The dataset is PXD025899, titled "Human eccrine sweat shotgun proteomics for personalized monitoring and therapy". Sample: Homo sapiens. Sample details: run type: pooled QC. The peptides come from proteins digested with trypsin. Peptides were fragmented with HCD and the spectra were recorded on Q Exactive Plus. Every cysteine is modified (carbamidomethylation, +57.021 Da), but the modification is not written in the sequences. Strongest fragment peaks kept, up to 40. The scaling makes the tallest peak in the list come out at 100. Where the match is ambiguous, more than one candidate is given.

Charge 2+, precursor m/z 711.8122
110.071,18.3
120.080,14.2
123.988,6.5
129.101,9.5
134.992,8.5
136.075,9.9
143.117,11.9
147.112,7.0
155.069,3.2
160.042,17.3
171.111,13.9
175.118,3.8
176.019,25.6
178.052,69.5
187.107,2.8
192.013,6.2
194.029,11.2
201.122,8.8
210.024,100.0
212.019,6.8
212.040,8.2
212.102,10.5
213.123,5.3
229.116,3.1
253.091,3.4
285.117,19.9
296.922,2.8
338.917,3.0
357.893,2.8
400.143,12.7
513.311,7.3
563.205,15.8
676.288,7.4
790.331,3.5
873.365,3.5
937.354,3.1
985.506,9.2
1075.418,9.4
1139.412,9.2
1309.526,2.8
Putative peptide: LGLSDM[Oxidation]NLYDHE - high, 99%
Modified residues: oxidation on M6
Theoretical neutral mass: 1421.6133 Da
Error: -2.4 ppm
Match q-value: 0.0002
Source protein: Bleomycin hydrolase (BLMH, Q13867)
Taxon: Homo sapiens
Precursor neutral mass: 1421.610 Da
Matched peaks: 285.117 [y2 +HE] | 400.143 [y3 +D] | 563.205 [y4 +Y] | 676.288 [y5 +L] | 790.331 [y6 +N] | 1139.412 [y9 +SDM[Oxidation]] | 1309.526 [y11 +GL] | 171.111 [b2 +LG] | 873.365 [y7-CH4SO] | 1075.418 [y9-CH4SO] | 143.117 [a2] | 110.071 [imm. H] | 136.075 [imm. Y]